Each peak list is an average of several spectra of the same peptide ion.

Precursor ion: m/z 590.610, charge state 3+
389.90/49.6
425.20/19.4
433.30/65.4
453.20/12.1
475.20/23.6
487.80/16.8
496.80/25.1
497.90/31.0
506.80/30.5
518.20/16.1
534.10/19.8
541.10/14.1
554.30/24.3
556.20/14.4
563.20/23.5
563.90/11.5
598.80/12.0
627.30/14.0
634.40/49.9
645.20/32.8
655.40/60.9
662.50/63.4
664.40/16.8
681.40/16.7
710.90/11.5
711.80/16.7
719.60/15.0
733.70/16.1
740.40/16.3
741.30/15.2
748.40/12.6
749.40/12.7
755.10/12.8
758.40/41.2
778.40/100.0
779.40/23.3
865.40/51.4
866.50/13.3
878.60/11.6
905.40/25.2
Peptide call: ENAQMALFSPYDVER (confidence 0.99)
Explained intensity: 57%
Peak assignments: 778.40: y6, 433.30: y7^2, 865.40: y7, 389.90: y6^2, 758.40: b7, 645.20: b6, 506.80: y8^2, 905.40: b8, 496.80: b9^2, 563.20: y9^2, 779.40: y6 isotope, 425.20: b4-H2O, 664.40: y11^2 or y5-NH3, 487.80: b9-H2O^2, 681.40: y5, 518.20: y4, 556.20: b5-H2O, 866.50: y7 isotope, 453.20: b8^2, 598.80: y10^2

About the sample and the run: Sample from Escherichia coli. Fragmentation method: CID. Fragments were measured at unit resolution, so match them within 0.5 m/z.